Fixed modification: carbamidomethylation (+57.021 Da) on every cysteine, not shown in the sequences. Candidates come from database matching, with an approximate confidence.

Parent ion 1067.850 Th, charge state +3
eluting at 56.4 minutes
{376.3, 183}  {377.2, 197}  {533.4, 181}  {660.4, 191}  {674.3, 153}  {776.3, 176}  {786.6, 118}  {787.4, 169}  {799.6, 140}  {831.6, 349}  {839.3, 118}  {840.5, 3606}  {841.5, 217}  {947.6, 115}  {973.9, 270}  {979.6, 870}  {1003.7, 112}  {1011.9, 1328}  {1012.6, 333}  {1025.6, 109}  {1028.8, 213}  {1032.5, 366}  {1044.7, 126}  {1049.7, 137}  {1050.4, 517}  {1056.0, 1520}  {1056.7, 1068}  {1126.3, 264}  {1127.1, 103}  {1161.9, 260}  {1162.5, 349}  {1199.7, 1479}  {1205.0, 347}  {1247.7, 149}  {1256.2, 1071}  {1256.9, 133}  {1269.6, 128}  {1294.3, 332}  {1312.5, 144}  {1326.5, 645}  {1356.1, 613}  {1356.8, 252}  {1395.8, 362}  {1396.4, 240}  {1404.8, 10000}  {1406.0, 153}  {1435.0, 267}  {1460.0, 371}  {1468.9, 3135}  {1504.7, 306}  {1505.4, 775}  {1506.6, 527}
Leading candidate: QHKPSIIFIDEVDSLCGSRNENESEAAR [90%]
Modifications: only the fixed ones | Molecular formula: C133H213N41O49S | Theoretical neutral mass: 3200.5157 Da | Intensity explained: 68% | Bond coverage: 8 of 27 | From protein: Vacuolar protein sorting-associated protein 4A (VPS4A, Q9UN37) | Taxon: Homo sapiens | Precursor neutral mass: 3200.528 Da | Order not fixed by the main ion series: Q1-H2, S5-I6, I9-D10, E11-D13, S14-R28
Annotated peaks:
{376.3, 183}[?]  {377.2, 197}[?]  {533.4, 181}[?]  {660.4, 191}[?]  {674.3, 153}[?]  {776.3, 176}[?]  {786.6, 118}[?]  {787.4, 169}[?]  {799.6, 140}[?]  {831.6, 349}[?]  {839.3, 118}[?]  {840.5, 3606}[y15++]  {841.5, 217}[?]  {947.6, 115}[?]  {973.9, 270}[?]  {979.6, 870}[y26+++]  {1003.7, 112}[?]  {1011.9, 1328}[y18++]  {1012.6, 333}[?]  {1025.6, 109}[?]  {1028.8, 213}[?]  {1032.5, 366}[?]  {1044.7, 126}[?]  {1049.7, 137}[?]  {1050.4, 517}[?]  {1056.0, 1520}[?]  {1056.7, 1068}[?]  {1126.3, 264}[y20++]  {1127.1, 103}[?]  {1161.9, 260}[?]  {1162.5, 349}[b10-NH3+]  {1199.7, 1479}[y21++]  {1205.0, 347}[?]  {1247.7, 149}[?]  {1256.2, 1071}[y22++]  {1256.9, 133}[?]  {1269.6, 128}[?]  {1294.3, 332}[?]  {1312.5, 144}[?]  {1326.5, 645}[?]  {1356.1, 613}[y24++]  {1356.8, 252}[?]  {1395.8, 362}[y25-H2O++]  {1396.4, 240}[?]  {1404.8, 10000}[y25++]  {1406.0, 153}[?]  {1435.0, 267}[?]  {1460.0, 371}[?]  {1468.9, 3135}[y26++]  {1504.7, 306}[b13-H2O+]  {1505.4, 775}[b27-H2O++]  {1506.6, 527}[?]

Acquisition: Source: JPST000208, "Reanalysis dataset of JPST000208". Sampled organism(s): Homo sapiens. Recorded for this sample: material: cultured cells; health: colorectal cancer; mixed cell lines: SW480 (non-metastatic) and SW620 (metastatic). Digest: trypsin. Spectra from LTQ Orbitrap Velos. Fragments were measured at unit resolution, so match them within 0.5 m/z.